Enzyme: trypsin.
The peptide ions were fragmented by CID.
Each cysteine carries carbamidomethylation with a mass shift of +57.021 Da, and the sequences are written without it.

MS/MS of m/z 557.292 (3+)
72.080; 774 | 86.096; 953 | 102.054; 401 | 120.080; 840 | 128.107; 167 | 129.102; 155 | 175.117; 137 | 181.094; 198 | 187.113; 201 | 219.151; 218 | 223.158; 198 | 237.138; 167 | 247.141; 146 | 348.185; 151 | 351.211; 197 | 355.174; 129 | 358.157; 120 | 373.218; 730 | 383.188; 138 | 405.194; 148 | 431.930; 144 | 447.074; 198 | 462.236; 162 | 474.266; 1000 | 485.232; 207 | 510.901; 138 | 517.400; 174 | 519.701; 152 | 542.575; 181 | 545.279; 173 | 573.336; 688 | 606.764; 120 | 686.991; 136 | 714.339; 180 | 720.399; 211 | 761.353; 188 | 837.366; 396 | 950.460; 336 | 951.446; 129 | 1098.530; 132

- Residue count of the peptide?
  15 residues.

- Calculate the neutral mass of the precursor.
  Applying (m/z − 1.00728) × 3 yields 1668.854 Da.

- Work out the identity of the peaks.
  y4: 474.266
imm L/I: 86.096
imm F: 120.080
imm V: 72.080
y3: 373.218
y5: 573.336
imm E: 102.054
b8: 837.366
b9: 950.460
internal FV-CO: 219.151
y6: 720.399
y3++: 187.113
b2: 237.138
internal FV: 247.141
y1: 175.117

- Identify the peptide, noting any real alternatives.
  - VHLGGEDELFVTPTR	firm, 99%

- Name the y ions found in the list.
  y1, y3, y4, y5 and y6.

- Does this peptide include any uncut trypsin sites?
  No site was missed.